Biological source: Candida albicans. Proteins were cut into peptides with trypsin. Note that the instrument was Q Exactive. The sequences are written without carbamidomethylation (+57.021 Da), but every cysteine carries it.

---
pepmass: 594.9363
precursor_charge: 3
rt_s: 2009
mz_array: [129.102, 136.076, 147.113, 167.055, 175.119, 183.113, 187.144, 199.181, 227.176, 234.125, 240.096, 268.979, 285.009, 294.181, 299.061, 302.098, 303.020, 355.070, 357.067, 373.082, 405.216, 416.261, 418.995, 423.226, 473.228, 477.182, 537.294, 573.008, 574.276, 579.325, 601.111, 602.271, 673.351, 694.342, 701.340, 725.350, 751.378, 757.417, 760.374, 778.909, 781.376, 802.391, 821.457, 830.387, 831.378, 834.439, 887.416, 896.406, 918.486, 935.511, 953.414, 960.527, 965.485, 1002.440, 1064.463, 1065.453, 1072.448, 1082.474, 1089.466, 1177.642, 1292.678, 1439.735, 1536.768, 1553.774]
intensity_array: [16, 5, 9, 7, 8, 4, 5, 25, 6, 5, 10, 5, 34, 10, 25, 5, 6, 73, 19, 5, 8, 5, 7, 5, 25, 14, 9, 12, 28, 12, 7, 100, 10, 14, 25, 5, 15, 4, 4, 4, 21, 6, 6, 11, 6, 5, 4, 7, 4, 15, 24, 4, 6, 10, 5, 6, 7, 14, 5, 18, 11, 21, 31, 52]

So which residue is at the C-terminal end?
Lysine [K].

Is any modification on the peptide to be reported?
No.

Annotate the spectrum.
  147.113 y1
  294.181 y2
  423.226 y3
  694.342 y6
  781.376 y7
  896.406 y8
  953.414 y9
  1082.474 y10
  473.228 b4
  602.271 b5
  701.340 b6
  830.387 b7
  887.416 b8
  1002.440 b9
  1089.466 b10
  129.102 y1-H2O
  405.216 y3-H2O
  1064.463 y10-H2O
  1065.453 y10-NH3
  1072.448 b10-NH3
  574.276 a5
  673.351 a6
  802.391 a7
  302.098 internal-EGD

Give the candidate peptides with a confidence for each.
  RMGQEVEGDSVGDEFK: 99%
Probable co-eluting peptide: LINFDNKNNKYQLR/3 at m/z 593.99, with y1 175.119, b2 227.176, y3 416.261, y4 579.325, y7 935.511, y9 1177.642, y10 1292.678, y11 1439.735